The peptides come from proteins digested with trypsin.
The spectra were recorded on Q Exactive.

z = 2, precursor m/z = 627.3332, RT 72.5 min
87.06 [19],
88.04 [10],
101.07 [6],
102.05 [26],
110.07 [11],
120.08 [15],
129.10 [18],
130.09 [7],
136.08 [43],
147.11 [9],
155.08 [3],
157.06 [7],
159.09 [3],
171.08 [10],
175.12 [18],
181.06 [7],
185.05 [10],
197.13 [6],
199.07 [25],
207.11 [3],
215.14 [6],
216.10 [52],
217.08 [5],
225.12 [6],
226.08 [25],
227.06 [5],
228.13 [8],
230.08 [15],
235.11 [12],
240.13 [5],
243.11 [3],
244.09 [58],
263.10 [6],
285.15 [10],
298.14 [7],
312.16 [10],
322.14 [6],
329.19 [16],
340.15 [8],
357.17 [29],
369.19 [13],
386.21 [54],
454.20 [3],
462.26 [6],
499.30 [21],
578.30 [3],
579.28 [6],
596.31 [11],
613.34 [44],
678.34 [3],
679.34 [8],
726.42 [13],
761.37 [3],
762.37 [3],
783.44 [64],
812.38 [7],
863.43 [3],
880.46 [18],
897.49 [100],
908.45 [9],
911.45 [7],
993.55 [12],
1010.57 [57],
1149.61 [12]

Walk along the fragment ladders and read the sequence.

Precursor record: m/z 627.3332 | charge 2+ | neutral mass 1252.652 Da.

The y ladder begins at 19.018 (water plus a proton) and is read from the C-terminus:
y1 175.12: +156.10 = R
y3 329.19: +154.07 = a gap consistent with G + P
y4 386.21: +57.02 = G
y5 499.30: +113.09 = L/I
y6 613.34: +114.04 = N
y7 726.42: +113.08 = L/I
y8 783.44: +57.02 = G
y9 897.49: +114.05 = N
y10 1010.57: +113.08 = L/I
MH+ minus the last y ion: 243.09 = a gap consistent with D + Q, or E + N, or G + W

We read the b series from the N-terminus, starting from a proton (1.007):
b2 244.09: +243.08 = a gap consistent with D + Q, or E + N, or G + W
b3 357.17: +113.08 = L/I

The steps fix {243.08}LNGLNLG{154.07}R, where a mass stands for residues that they leave open. Mass does not tell L from I, so L stands for either.

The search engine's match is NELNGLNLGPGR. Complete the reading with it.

NE weighs 243.086, for the gap of 243.08.
PG weighs 154.074, for the gap of 154.07.
The whole peptide comes to 1252.652 Da, against 1252.652 measured.

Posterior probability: 99%
What each peak is:
175.12  y1+
329.19  y3+
386.21  y4+
499.30  y5+
613.34  y6+
726.42  y7+
783.44  y8+
897.49  y9+
1010.57  y10+
244.09  b2+
357.17  b3+
312.16  y3-NH3+
369.19  y4-NH3+
596.31  y6-NH3+
880.46  y9-NH3+
993.55  y10-NH3+
226.08  b2-H2O+
227.06  b2-NH3+
340.15  b3-NH3+
908.45  b9-NH3+
87.06  a1+
216.10  a2+
155.08  int GP
228.13  int LN
285.15  int LNG
102.05  E immonium